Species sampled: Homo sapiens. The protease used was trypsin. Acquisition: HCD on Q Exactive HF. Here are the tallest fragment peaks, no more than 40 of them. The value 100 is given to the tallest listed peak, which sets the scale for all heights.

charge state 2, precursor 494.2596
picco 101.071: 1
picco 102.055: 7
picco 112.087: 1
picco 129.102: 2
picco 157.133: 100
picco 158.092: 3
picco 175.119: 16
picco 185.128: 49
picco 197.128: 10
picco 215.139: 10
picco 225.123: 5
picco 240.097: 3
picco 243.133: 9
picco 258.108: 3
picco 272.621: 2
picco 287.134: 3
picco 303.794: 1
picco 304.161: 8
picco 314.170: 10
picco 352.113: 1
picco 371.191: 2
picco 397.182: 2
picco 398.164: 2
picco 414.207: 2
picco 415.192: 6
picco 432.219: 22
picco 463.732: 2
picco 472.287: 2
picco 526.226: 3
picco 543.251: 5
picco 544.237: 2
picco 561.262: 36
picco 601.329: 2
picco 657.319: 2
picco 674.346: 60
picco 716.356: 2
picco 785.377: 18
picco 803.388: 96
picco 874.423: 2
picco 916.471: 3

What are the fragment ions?
157.133	a2
803.388	y6
674.346	y5
185.128	b2
561.262	y4
432.219	y3
785.377	y6-H2O
175.119	y1
215.139	internal-LE-CO
314.170	b3
243.133	internal-LE
304.161	y2
102.055	Imm-E
415.192	y3-NH3
543.251	y4-H2O
225.123	internal-LE-H2O
287.134	y2-NH3
916.471	y7
240.097	internal-EQ-H2O
158.092	y1-NH3
258.108	internal-EQ
414.207	y3-H2O
544.237	y4-NH3
657.319	y5-NH3
371.191	internal-LEQ
272.621	y4-NH3(2+)
112.087	Imm-R-NH3
101.071	Imm-Q

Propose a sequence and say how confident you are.
1. ALELEQER (0.99)
Another precursor seems to contribute: LGTDEISPR (2+, m/z 494.26): y4 472.287, y5 601.329, y6 716.356, y8 874.423